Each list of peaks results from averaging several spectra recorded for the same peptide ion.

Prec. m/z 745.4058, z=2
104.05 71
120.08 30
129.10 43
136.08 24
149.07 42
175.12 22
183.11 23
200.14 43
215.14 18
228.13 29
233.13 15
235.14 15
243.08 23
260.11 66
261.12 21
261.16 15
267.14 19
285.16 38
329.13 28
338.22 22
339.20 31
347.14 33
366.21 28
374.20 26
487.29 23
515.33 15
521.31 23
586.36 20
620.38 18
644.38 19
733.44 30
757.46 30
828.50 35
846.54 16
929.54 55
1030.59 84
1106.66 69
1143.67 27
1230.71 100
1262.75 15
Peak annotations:
m/z 175.12: y1
m/z 515.33: y4
m/z 644.38: y5
m/z 757.46: y6
m/z 828.50: y7
m/z 929.54: y8
m/z 1030.59: y9
m/z 1143.67: y10
m/z 1230.71: y11
m/z 260.11: b2
m/z 347.14: b3
m/z 243.08: b2-NH3
m/z 329.13: b3-H2O
m/z 200.14: int(NL-CO)
m/z 215.14: int(LT)
m/z 228.13: int(NL)
m/z 104.05: immonium M
Top candidate: MQSLTTALENLLR
Certainty: very strong, 99%
Alternatives: none found
Chemical formula: C63H112N18O21S
Calculated mass: 1488.7970 Da
From protein: Isochorismate synthase MenF (menF, P38051)
Residues: 1-13
Species: Escherichia coli

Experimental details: The sample was taken from Escherichia coli. The method of fragmentation was HCD.